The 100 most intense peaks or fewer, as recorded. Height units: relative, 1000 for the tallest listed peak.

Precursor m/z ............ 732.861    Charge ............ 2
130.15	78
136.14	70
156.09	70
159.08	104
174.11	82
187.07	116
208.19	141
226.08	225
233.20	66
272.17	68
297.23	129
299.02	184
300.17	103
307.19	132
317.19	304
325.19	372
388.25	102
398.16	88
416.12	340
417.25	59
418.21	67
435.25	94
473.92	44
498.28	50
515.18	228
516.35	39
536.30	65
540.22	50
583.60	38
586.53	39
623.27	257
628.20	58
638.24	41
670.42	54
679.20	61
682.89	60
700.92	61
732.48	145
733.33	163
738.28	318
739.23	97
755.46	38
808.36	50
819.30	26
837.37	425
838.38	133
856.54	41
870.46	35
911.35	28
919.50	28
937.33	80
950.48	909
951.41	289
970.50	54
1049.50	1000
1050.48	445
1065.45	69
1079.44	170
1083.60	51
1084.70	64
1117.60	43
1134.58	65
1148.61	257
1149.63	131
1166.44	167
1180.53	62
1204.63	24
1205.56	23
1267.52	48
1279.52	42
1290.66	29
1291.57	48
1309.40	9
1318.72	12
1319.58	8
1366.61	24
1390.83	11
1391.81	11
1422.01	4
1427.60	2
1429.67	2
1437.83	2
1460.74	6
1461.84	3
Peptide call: [Acetyl]-NC[Carbamidomethyl]VVLVDSTPYR (85%)
Backbone bonds with an ion: 8 of 11
Protein's organism: Danio rerio
Observed mass: 1463.707 Da
Annotation: {"1049.50": "y9", "950.48": "y8", "1050.48": "y9 isotope", "837.37": "y7", "416.12": "b3", "738.28": "y6", "317.19": "b2", "951.41": "y8 isotope", "623.27": "y5", "1148.61": "y10", "515.18": "b4", "299.02": "b2-H2O", "838.38": "y7 isotope", "1149.63": "y10 isotope", "388.25": "a3", "739.23": "y6 isotope", "435.25": "y3", "398.16": "b3-H2O", "136.14": "immonium Y", "418.21": "y3-NH3", "536.30": "y4", "628.20": "b5", "498.28": "b4-NH3", "1291.57": "y11-NH3", "516.35": "b4 isotope", "911.35": "b8-H2O", "819.30": "y7-H2O"}

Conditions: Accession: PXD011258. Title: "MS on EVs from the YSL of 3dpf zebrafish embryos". The sample originates from Danio rerio. Experimental condition: material: extracellular vesicles. Proteolytic enzyme: trypsin. MS instrument: LTQ Orbitrap | fragmentation: HCD. Fragment tolerance: 0.5 m/z.